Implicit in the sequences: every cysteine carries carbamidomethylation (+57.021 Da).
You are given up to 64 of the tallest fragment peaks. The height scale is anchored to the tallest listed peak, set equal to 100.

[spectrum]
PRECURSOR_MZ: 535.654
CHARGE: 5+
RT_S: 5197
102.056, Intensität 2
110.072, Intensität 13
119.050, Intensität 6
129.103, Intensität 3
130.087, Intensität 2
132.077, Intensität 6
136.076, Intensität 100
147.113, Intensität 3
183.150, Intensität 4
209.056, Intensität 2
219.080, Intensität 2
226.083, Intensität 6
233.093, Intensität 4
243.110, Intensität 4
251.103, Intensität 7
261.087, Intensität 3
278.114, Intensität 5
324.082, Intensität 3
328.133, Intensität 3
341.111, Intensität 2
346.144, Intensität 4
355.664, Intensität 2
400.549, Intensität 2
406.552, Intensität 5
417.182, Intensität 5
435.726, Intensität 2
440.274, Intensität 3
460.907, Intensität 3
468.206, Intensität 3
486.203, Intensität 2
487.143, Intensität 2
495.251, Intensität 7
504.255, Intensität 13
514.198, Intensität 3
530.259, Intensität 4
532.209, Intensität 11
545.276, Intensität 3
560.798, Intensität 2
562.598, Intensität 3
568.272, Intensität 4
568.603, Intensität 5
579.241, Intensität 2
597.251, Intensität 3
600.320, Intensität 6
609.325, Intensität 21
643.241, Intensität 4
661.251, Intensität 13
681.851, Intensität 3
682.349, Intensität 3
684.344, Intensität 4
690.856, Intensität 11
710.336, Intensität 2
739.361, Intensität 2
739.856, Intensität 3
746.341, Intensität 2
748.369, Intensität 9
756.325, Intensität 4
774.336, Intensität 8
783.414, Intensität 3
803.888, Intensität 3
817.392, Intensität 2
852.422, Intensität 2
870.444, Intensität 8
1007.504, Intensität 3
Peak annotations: y1 +K = 147.113 | y3 +RH = 440.274 | y5 +ED = 684.344 | y6 +V = 783.414 | y7 +S = 870.444 | y7++ = 435.726 | y8 +H = 1007.504 | y8++ = 504.255 | y9++ +I = 560.798 | y10++ +P = 609.325 | y10+++ = 406.552 | y11++ +Y = 690.856 | y11+++ = 460.907 | y12++ +D = 748.369 | b3 +PTM(ox) = 346.144 | b4 +A = 417.182 | b5 +D = 532.209 | b6 +E = 661.251 | b7 +L = 774.336 | y1-H2O = 129.103 | y1-NH3 = 130.087 | y8-H2O++ = 495.251 | y10-H2O++ = 600.320 | y11-H2O++ = 681.851 | y11-NH3++ = 682.349 | y12-H2O++ = 739.361 | y12-NH3++ = 739.856 | y13-NH3++ = 803.888 | b3-H2O = 328.133 | b5-CH4SO = 468.206 | b5-H2O = 514.198 | b6-CH4SO = 597.251 | b6-H2O = 643.241 | b7-CH4SO = 710.336 | b7-H2O = 756.325 | a7 = 746.341 | int M(ox)A = 219.080 | int NQ = 243.110 | int YN = 278.114 | immonium E = 102.056 | immonium H = 110.072 | immonium Y = 136.076
Top candidate: PTM(ox)ADELYNQDYPIHSVEDRHK
Match confidence: confident, 99%
Alternatives: none close
Elemental formula: C115H172N32O40S
Source protein: Glycine amidinotransferase, mitochondrial (GATM, P50440)
Protein positions: 216-237
Order taken from the database: P1-M3, Y8-Q10, E18-D19, R20-H21

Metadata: Taxon: Homo sapiens. Conditions of this sample: method: Q Exactive, LC-MS/MS. The protease used was trypsin. Fragmentation mode: HCD.